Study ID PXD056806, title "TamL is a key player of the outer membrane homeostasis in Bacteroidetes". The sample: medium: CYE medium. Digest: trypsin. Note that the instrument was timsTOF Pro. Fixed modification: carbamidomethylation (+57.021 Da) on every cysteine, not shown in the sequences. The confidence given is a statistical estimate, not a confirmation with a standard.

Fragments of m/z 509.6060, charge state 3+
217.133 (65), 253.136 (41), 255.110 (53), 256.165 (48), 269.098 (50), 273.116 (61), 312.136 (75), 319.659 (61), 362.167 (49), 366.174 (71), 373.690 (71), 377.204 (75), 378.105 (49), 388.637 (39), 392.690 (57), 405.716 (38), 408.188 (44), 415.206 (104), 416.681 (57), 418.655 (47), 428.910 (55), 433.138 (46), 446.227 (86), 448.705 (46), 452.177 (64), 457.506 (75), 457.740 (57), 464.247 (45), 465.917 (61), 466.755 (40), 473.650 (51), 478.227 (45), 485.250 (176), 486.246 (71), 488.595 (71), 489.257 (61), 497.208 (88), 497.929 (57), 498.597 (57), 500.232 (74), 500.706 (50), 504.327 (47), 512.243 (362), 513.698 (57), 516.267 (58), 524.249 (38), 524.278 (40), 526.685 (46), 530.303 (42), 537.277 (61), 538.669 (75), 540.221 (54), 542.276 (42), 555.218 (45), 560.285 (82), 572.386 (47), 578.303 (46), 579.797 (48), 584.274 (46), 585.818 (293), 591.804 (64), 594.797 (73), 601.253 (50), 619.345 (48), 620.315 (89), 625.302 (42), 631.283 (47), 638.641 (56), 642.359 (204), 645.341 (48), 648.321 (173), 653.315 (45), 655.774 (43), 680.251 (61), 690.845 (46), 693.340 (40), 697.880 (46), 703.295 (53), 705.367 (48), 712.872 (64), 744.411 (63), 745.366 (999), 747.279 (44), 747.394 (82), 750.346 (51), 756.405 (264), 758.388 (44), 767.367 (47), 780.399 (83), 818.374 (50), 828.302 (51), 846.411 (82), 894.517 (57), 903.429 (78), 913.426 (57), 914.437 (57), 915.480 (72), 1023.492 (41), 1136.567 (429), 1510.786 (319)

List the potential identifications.
DQLKQSAHDLMIK
Confidence: secure, 99%

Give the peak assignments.
366.174 is int(HDL); 377.204 is b7-H2O++; 405.716 is y7-NH3++; 446.227 is b8-NH3++; 457.740 is y8++; 504.327 is y4+; 512.243 is b9++; 585.818 is y10++; 619.345 is y5+; 625.302 is b11-H2O++; 642.359 is y11++; 690.845 is b12++; 697.880 is y12-NH3++; 756.405 is y6+; 1023.492 is b9+; 1136.567 is b10+
Apparently also in the isolation window: NGTPYFYR/2 at m/z 509.24, with 485.250 is y3+; 745.366 is y5+; 846.411 is y6+; 903.429 is y7+